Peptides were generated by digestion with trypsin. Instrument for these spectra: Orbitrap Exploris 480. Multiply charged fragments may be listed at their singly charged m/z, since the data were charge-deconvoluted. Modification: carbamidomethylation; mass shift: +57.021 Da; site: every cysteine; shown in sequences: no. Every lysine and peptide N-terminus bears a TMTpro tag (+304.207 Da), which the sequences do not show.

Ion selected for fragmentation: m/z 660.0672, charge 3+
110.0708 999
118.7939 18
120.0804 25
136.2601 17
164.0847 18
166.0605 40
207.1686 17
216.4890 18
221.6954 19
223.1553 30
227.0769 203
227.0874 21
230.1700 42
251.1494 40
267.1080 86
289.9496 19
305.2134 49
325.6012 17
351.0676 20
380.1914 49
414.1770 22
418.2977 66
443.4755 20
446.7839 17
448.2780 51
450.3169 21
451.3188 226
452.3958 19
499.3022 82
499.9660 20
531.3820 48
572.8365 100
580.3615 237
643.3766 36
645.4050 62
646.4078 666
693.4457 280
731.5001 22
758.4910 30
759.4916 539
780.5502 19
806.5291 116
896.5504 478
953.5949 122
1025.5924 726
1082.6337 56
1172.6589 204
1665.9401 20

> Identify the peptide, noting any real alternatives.
- IIDIHEFLLEK, almost certain

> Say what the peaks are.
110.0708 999 immonium H
118.7939 18 none
120.0804 25 immonium F
136.2601 17 none
164.0847 18 none
166.0605 40 none
207.1686 17 none
216.4890 18 none
221.6954 19 none
223.1553 30 internal IH-CO
227.0769 203 none
227.0874 21 none
230.1700 42 none
251.1494 40 internal IH
267.1080 86 internal HE
289.9496 19 none
305.2134 49 whole tag
325.6012 17 none
351.0676 20 none
380.1914 49 internal IHE
414.1770 22 internal HEF
418.2977 66 b1
443.4755 20 none
446.7839 17 none
448.2780 51 none
450.3169 21 none
451.3188 226 y1
452.3958 19 none
499.3022 82 none
499.9660 20 none
531.3820 48 b2
572.8365 100 none
580.3615 237 y2
643.3766 36 b8(2+)
645.4050 62 none
646.4078 666 b3
693.4457 280 y3
731.5001 22 a4
758.4910 30 none
759.4916 539 b4
780.5502 19 none
806.5291 116 y4
896.5504 478 b5
953.5949 122 y5
1025.5924 726 b6
1082.6337 56 y6
1172.6589 204 b7
1665.9401 20 none

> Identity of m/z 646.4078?
Ion: b3. m/z: 646.4078. Corresponds to the first 3 residues (IID), charge 1+.

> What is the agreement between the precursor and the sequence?
The computed m/z is 660.0671; the error is therefore +0.1 ppm.

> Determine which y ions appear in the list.
y1, y2, y3, y4, y5 and y6.

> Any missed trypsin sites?
None present.